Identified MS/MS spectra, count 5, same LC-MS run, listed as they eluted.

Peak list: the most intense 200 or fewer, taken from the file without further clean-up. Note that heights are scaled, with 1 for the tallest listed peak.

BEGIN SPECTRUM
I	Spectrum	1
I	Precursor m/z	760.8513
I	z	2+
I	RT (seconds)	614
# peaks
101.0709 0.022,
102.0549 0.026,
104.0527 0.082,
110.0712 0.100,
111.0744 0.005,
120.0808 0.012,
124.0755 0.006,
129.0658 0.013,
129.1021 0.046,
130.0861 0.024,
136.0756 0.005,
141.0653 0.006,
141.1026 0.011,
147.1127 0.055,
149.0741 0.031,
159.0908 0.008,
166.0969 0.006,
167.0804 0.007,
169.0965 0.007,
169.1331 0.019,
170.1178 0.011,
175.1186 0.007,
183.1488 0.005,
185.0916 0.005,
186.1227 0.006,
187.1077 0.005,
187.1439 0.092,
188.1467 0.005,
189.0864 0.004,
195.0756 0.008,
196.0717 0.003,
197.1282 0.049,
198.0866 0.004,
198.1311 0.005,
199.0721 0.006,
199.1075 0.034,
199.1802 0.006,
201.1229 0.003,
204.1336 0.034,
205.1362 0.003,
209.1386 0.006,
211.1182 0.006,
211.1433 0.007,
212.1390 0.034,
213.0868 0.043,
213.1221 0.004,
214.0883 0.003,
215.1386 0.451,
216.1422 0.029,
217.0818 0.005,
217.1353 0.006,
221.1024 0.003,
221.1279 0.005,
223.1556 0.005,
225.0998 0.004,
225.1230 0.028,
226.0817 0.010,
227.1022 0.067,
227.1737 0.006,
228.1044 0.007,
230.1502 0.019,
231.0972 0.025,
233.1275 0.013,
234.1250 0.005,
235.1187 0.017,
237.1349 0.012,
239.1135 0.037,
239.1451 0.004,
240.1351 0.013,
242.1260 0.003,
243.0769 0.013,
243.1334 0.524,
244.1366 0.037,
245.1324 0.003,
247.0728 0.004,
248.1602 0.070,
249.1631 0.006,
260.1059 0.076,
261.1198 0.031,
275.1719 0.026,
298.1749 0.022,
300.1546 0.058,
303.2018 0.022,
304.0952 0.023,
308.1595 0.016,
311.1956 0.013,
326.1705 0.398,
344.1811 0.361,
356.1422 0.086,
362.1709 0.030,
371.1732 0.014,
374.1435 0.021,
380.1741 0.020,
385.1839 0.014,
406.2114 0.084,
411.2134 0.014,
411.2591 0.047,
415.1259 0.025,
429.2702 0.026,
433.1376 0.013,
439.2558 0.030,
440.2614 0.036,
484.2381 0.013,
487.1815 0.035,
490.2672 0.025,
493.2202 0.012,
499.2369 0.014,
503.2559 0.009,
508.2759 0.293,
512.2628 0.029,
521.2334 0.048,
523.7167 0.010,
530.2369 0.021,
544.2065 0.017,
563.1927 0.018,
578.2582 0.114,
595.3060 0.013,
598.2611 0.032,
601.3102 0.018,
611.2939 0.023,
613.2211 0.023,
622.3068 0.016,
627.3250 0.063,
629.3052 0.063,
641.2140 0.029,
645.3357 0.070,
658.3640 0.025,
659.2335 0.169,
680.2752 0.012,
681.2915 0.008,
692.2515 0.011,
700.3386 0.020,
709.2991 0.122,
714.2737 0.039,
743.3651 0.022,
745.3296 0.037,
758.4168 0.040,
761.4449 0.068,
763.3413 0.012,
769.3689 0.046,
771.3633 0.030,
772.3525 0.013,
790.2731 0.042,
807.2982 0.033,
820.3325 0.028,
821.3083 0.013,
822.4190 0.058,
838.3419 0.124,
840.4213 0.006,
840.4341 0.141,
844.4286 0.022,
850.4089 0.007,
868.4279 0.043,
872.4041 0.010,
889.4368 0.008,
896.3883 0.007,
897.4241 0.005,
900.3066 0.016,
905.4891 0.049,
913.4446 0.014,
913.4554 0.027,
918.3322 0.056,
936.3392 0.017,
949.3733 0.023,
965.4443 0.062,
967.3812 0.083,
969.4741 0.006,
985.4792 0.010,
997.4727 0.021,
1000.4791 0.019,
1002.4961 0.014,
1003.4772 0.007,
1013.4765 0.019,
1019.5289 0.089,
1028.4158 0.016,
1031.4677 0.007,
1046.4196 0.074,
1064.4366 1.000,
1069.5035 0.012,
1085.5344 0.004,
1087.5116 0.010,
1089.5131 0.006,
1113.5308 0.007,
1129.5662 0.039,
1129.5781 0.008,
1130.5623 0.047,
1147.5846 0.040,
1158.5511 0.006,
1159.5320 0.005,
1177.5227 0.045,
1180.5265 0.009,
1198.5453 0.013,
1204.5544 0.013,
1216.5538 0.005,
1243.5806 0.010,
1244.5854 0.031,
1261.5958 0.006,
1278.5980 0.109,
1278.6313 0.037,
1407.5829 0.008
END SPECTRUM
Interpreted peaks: 101.0709 (Q immonium), 102.0549 (E immonium), 104.0527 (M immonium), 129.1021 (y1-H2O), 130.0861 (y1-NH3), 147.1127 (y1), 183.1488 (int(LP-CO)), 199.1075 (int(PE-CO)), 211.1433 (int(LP)), 213.0868 (int(ET-H2O)), 214.0883 (int(ET-H2O) iso1), 215.1386 (a2), 216.1422 (a2 iso1), 225.1230 (b2-H2O), 227.1022 (int(PE)), 228.1044 (int(PE) iso1), 231.0972 (int(ET)), 243.1334 (b2), 244.1366 (b2 iso1), 247.0728 (int(DM)), 260.1059 (int(MQ)), 275.1719 (y2), 304.0952 (int(MGD)), 326.1705 (b3-H2O), 344.1811 (b3), 356.1422 (int(PEE)), 406.2114 (y3), 433.1376 (int(EMGD)), 439.2558 (b4-H2O), 487.1815 (int(PEEM)), 521.2334 (y4), 523.7167 (y9-H2O++), 544.2065 (int(PEEMG)), 578.2582 (y5), 659.2335 (int(PEEMGD)), 709.2991 (y6), 820.3325 (y7-H2O), 821.3083 (y7-NH3), 838.3419 (y7), 949.3733 (y8-H2O), 967.3812 (y8), 1046.4196 (y9-H2O), 1064.4366 (y9), 1177.5227 (y10)
Top hit: LETLPEEMGDMQK
Confidence: 99%
Monoisotopic mass: 1519.6898 Da; Backbone bonds with an ion: 11 of 12

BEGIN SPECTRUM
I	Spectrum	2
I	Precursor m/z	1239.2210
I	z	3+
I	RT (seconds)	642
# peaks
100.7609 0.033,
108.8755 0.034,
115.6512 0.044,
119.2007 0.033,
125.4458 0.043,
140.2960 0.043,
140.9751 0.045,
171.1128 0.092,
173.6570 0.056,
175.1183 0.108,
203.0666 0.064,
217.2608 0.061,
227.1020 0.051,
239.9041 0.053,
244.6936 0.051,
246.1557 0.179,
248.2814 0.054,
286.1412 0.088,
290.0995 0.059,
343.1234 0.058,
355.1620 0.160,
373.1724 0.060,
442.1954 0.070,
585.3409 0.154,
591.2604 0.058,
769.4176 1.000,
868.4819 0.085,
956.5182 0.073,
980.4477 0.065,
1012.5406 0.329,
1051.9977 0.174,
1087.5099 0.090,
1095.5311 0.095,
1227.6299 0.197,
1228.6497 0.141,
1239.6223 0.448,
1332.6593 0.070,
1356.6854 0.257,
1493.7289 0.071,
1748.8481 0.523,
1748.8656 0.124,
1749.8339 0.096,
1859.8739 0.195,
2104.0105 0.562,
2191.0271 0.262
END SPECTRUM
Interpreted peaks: 171.1128 (b2), 175.1183 (y1), 203.0666 (int(DS)), 227.1020 (int(PE)), 246.1557 (y2), 286.1412 (b3), 290.0995 (int(DSS)), 355.1620 (b4-H2O), 373.1724 (b4), 442.1954 (b5-H2O), 585.3409 (y5), 769.4176 (y7), 868.4819 (y8), 1012.5406 (y10), 1051.9977 (y20++), 1095.5311 (y21++), 1227.6299 (y12), 1356.6854 (y13), 1493.7289 (y14), 1748.8481 (y17), 1859.8739 (y18-NH3)
Top hit: VADSSSFDEDSSDALSPEQPASHESQGSVPSPLEAR
Confidence: 90%
Monoisotopic mass: 3714.6405 Da; Backbone bonds with an ion: 15 of 35

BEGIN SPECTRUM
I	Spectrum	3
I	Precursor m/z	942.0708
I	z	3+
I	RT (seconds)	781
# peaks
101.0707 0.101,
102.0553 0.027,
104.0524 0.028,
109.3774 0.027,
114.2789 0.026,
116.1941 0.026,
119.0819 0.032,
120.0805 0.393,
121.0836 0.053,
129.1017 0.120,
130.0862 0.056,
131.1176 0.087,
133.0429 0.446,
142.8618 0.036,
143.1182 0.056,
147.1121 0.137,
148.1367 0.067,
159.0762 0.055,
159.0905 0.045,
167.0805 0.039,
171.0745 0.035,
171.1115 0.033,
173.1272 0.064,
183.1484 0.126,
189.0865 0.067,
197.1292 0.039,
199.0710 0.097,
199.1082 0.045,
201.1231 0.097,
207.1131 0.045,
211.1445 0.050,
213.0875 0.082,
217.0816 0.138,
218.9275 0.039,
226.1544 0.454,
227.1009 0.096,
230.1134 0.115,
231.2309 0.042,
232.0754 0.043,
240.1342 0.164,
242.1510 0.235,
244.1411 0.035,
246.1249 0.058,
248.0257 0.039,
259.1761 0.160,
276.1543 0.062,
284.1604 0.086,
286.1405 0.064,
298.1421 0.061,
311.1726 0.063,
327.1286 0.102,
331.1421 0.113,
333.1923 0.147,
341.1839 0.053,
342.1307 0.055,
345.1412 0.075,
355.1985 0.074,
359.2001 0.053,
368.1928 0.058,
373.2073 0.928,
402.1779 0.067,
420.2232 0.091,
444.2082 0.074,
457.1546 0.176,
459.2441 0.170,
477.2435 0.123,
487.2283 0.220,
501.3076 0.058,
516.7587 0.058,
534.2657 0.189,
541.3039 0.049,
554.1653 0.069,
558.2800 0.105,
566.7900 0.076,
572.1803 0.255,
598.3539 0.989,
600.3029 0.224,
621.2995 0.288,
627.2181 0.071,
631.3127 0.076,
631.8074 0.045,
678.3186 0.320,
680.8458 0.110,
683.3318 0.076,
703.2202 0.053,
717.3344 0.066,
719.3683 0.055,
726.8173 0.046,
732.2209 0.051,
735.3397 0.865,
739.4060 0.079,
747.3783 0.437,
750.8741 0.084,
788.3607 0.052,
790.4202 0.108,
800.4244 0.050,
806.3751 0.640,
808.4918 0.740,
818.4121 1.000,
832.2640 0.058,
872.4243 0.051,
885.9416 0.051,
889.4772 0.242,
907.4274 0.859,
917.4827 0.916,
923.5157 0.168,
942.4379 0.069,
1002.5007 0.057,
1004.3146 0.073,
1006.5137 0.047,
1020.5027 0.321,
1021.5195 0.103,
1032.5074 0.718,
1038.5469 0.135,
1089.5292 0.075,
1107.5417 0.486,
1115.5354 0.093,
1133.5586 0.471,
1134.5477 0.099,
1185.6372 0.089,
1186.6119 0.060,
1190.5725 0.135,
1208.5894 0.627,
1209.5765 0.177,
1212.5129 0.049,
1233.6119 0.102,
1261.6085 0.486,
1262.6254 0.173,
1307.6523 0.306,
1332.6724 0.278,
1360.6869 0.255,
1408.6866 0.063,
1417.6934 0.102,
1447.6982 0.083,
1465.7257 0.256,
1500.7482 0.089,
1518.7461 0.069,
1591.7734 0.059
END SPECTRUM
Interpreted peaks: 101.0707 (a2), 102.0553 (E immonium), 104.0524 (M immonium), 120.0805 (F immonium), 121.0836 (F immonium iso1), 129.1017 (y1-H2O), 130.0862 (y1-NH3), 133.0429 (C(cam) immonium), 147.1121 (y1), 242.1510 (b3), 276.1543 (y2), 331.1421 (int(GLC[Carbamidomethyl])), 342.1307 (int(PDE)), 355.1985 (y3-H2O), 373.2073 (y3), 402.1779 (b4), 457.1546 (int(PDED)), 501.3076 (y4), 572.1803 (int(PDEDD)), 598.3539 (y5), 703.2202 (int(PDEDDM)), 808.4918 (y7), 923.5157 (y8), 1021.5195 (y9-NH3), 1038.5469 (y9), 1332.6724 (y11), 1591.7734 (y14)
Top hit: AGLC[Carbamidomethyl]PDEDDMEGDSFFDDPIPKPEK
Confidence: 99%
Monoisotopic mass: 2823.1891 Da; Backbone bonds with an ion: 12 of 24

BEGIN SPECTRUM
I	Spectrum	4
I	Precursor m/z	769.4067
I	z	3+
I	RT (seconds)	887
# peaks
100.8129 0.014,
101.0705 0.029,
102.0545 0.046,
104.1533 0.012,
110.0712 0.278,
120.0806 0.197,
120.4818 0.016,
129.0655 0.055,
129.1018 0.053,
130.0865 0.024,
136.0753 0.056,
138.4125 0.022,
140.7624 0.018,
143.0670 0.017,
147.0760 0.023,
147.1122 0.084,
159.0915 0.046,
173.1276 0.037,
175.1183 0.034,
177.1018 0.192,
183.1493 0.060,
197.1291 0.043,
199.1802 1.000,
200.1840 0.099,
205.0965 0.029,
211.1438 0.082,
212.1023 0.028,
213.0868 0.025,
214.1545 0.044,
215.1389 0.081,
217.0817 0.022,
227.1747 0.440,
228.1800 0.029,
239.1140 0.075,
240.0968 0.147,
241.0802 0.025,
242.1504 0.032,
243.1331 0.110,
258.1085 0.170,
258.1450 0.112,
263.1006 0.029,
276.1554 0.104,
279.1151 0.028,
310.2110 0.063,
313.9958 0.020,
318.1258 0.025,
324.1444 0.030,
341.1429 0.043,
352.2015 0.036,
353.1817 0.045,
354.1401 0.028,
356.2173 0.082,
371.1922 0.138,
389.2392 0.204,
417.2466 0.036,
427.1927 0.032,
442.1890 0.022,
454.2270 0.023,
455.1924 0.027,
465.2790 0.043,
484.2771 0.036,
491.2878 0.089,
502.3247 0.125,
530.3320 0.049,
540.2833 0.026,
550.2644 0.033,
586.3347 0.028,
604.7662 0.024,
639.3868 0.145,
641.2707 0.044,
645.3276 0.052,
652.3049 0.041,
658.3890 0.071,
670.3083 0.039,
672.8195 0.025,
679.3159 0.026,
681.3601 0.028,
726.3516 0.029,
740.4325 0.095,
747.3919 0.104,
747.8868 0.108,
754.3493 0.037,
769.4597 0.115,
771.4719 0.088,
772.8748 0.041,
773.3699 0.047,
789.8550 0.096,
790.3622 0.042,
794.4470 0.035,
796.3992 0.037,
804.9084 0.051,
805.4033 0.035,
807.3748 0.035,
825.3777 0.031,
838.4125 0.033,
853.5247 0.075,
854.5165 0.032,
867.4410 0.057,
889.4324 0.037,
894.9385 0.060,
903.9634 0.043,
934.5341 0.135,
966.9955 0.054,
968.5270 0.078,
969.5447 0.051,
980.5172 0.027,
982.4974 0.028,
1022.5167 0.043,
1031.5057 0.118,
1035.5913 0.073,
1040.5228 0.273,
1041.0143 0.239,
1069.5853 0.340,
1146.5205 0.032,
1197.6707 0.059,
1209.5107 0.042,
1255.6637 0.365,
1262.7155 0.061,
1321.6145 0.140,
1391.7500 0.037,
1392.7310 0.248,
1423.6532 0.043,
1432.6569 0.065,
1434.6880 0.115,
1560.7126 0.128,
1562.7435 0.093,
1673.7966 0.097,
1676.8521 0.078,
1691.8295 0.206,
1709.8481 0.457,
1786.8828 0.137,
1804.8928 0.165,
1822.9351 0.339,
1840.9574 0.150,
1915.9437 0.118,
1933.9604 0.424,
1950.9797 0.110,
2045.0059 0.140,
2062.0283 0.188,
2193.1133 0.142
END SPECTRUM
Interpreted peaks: 101.0705 (Q immonium), 102.0545 (E immonium), 110.0712 (H immonium), 129.1018 (y1-H2O), 130.0865 (y1-NH3), 147.1122 (y1), 159.0915 (W immonium), 197.1291 (int(LT-H2O)), 199.1802 (a2), 200.1840 (a2 iso1), 214.1545 (int(QL-CO)), 215.1389 (int(LT)), 217.0817 (int(TD)), 227.1747 (b2), 228.1800 (b2 iso1), 239.1140 (int(TH)), 240.0968 (int(EQ-H2O)), 242.1504 (int(QL)), 243.1331 (int(LE)), 258.1085 (int(EQ)), 258.1450 (y2-H2O), 276.1554 (y2), 324.1444 (int(HW)), 353.1817 (int(LEQ-H2O)), 354.1401 (int(DTH)), 356.2173 (b3), 371.1922 (int(LEQ)), 389.2392 (y3), 455.1924 (int(TDTH)), 465.2790 (int(LTHL)), 484.2771 (b4), 502.3247 (y4), 639.3868 (y5), 740.4325 (y6), 747.3919 (y12++), 747.8868 (y12++ iso1), 796.3992 (b7-NH3), 804.9084 (y13++), 805.4033 (y13++ iso1), 853.5247 (y7), 966.9955 (y16-H2O++), 968.5270 (y8), 1031.5057 (y17-H2O++), 1040.5228 (y17++), 1069.5853 (y9), 1255.6637 (y10), 1392.7310 (y11), 1691.8295 (y14-H2O), 1709.8481 (y14), 1786.8828 (b15-H2O), 1804.8928 (b15), 1822.9351 (y15), 1933.9604 (y16-NH3), 1950.9797 (y16), 2062.0283 (y17-H2O), 2193.1133 (y18)
Top hit: LLEQLTDTHWTDLTHLIEK
Confidence: 99%
Monoisotopic mass: 2305.1954 Da; Backbone bonds with an ion: 18 of 18

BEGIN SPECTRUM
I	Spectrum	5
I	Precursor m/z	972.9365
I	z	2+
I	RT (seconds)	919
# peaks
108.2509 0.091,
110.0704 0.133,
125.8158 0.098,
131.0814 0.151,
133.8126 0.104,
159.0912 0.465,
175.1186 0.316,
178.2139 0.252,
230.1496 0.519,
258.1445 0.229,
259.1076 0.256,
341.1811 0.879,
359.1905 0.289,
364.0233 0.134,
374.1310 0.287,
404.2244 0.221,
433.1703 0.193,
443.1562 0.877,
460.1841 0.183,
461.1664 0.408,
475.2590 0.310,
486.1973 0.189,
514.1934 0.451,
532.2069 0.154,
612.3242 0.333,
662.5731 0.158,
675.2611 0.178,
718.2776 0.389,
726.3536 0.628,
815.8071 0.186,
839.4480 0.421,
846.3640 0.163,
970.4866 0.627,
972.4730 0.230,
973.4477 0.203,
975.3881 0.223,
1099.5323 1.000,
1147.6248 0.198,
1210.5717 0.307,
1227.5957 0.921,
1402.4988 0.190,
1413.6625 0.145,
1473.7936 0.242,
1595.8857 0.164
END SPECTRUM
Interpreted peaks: 110.0704 (H immonium), 159.0912 (W immonium), 175.1186 (y1), 259.1076 (b2), 374.1310 (b3), 404.2244 (y3), 433.1703 (a4), 443.1562 (b4-H2O), 460.1841 (int(DSAW)), 461.1664 (b4), 475.2590 (y4), 514.1934 (b5-H2O), 532.2069 (b5), 612.3242 (y5), 718.2776 (b6), 726.3536 (y6), 839.4480 (y7), 970.4866 (y8), 975.3881 (b8), 1099.5323 (y9), 1210.5717 (y10-NH3), 1227.5957 (y10), 1413.6625 (y11)
Top hit: [Gln->pyro-Glu]-QFDSAWQEMLNHATQR
Confidence: 99%
Monoisotopic mass: 1943.8584 Da; Backbone bonds with an ion: 13 of 15

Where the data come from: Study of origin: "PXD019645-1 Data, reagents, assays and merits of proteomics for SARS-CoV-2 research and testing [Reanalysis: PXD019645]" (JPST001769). Protein digestion was performed with trypsin. MS/MS acquired on Orbitrap Fusion Lumos.